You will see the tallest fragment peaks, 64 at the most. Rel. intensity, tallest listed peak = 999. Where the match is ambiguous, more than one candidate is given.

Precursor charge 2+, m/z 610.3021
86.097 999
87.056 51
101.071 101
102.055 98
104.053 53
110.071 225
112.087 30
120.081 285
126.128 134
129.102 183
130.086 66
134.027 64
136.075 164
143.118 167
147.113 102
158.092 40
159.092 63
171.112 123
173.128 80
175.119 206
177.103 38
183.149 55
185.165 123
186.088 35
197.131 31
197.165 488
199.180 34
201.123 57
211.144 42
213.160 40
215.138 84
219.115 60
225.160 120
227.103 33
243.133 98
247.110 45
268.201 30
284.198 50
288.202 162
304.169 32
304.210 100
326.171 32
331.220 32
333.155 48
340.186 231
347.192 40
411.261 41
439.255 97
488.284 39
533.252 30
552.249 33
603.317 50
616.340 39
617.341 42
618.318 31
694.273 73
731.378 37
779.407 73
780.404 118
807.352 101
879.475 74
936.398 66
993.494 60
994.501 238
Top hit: GLLELC[+58.0055]ADAEK
Estimated confidence: fairly high
Alternative assignments: none in contention
Modifications: carboxymethylation on C6; Elemental formula: C51H86N12O20S; Theoretical neutral mass: 1218.5802 Da; Precursor mass error: +7.7 ppm; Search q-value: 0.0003; Neutral mass: 1218.590 Da; Specificity: one end was not made by the enzyme; Residues the ladder does not order: G1-L2, A7-D8, A9-E10
Ion assignments:
imm. L/I	86.097
y1-H2O	129.102
a2	143.118
b2	171.112
y1	147.113
y7	807.352
imm. E	102.055
y6	694.273
y1-NH3	130.086
y8	936.398
b3	284.198
y3	347.192
y5	533.252

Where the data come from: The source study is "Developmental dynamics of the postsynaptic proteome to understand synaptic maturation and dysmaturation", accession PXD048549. The study covers Callithrix jacchus and Mus musculus. Recorded for this sample: health: normal; time: adult; extract: postsynaptic density fraction. The digesting enzyme was trypsin. Fragment spectra were generated by HCD and measured on Q Exactive HF-X.